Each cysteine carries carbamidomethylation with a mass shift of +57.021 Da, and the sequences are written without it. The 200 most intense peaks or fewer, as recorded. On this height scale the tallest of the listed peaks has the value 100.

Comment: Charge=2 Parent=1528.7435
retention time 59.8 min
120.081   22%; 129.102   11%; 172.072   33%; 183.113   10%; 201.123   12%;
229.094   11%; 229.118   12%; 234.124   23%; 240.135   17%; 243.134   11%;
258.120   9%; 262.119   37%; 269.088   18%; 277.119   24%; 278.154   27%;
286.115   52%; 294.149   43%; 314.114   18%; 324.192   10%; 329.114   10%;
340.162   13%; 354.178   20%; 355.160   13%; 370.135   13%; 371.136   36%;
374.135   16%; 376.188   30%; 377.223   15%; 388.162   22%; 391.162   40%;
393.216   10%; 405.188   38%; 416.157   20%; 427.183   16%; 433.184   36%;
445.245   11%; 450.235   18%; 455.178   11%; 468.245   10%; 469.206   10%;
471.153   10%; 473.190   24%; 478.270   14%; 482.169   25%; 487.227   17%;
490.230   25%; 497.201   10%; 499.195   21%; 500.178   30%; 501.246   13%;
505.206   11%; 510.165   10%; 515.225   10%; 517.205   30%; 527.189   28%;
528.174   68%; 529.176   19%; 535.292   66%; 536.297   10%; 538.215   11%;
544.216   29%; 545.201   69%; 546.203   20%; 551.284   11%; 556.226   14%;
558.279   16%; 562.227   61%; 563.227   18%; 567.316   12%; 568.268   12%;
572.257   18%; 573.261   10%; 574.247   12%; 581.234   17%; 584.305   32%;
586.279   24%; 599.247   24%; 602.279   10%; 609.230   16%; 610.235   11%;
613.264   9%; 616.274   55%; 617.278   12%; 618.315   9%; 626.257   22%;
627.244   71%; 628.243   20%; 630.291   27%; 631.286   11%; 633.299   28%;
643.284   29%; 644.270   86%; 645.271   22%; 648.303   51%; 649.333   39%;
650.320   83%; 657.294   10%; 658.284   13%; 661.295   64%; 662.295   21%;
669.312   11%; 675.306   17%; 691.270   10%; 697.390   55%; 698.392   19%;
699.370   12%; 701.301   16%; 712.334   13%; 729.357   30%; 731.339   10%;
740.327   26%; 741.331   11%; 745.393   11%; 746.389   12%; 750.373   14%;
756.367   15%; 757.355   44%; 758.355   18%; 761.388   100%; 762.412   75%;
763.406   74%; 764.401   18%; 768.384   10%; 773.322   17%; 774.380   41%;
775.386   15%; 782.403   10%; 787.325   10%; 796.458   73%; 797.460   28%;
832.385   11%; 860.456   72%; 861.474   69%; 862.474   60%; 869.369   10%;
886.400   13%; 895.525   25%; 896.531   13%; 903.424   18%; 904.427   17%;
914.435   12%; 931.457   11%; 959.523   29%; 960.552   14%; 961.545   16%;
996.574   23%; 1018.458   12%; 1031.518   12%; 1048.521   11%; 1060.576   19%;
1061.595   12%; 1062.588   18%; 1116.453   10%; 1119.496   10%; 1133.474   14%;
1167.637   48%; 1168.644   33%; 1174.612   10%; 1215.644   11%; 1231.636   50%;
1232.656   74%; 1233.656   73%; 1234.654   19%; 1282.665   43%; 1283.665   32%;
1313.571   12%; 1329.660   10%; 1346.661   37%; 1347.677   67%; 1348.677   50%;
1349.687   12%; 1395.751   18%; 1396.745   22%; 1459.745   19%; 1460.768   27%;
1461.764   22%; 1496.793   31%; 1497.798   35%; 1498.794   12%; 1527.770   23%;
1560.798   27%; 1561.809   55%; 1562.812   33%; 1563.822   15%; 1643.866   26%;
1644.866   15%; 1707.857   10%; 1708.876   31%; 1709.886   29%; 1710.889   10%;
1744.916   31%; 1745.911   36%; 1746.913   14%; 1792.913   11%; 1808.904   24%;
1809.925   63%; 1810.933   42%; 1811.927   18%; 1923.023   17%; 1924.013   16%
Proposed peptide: GNNFEVLEDDITFTIDGNTVVLNGTVMK selected as M+1, probability 90%
Mods: none; Molecular formula: C133H211N33O47S; Calculated monoisotopic mass: 3054.4856 Da; Bond coverage: 24 of 27; Stretches of unproven order: G1-N2, G17-N18, M27-K28
Interpreted peaks:
- 120.081: imm(F)
- 129.102: y1-18
- 172.072: b2
- 258.120: a3
- 269.088: b3-17
- 278.154: y2
- 286.115: b3
- 376.188: FEV internal
- 377.223: y3
- 391.162: NFE internal
- 405.188: a4
- 416.157: b4-17
- 433.184: b4
- 473.190: LEDD internal
- 478.270: y4
- 490.230: NFEV internal
- 505.206: NNFE internal
- 535.292: y5
- 536.297: y5 iso1
- 544.216: b5-18
- 545.201: b5-17
- 546.203: b5-17 iso1
- 562.227: b5
- 563.227: b5 iso1
- 633.299: a6
- 643.284: b6-18
- 644.270: b6-17
- 645.271: b6-17 iso1
- 649.333: y6
- 661.295: b6
- 662.295: b6 iso1
- 745.393: y7-17
- 756.367: b7-18
- 757.355: b7-17
- 758.355: b7-17 iso1
- 762.412: y7
- 774.380: b7
- 775.386: b7 iso1
- 861.474: y8
- 862.474: y8 iso1
- 886.400: b8-17
- 903.424: b8
- 904.427: b8 iso1
- 960.552: y9
- 1018.458: b9
- 1061.595: y10
- 1116.453: b10-17
- 1133.474: b10
- 1215.644: y12-17
- 1232.656: y12
- 1233.656: y12 iso1
- 1234.654: y12 iso2
- 1347.677: y13
- 1348.677: y13 iso1
- 1349.687: y13 iso2
- 1460.768: y14
- 1461.764: y14 iso1
- 1561.809: y15
- 1562.812: y15 iso1
- 1563.822: y15 iso2
- 1708.876: y16
- 1709.886: y16 iso1
- 1710.889: y16 iso2
- 1792.913: y17-17
- 1809.925: y17
- 1810.933: y17 iso1
- 1811.927: y17 iso2
- 1923.023: y18
- 1924.013: y18 iso1

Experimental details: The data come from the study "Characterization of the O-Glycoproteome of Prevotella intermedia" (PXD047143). In terms of species, the sample is from Prevotella intermedia ATCC 25611 = DSM 20706. Experimental condition: strain: ATCC 25611. The protease here was trypsin. Mass spectrometer used: Orbitrap Fusion Lumos.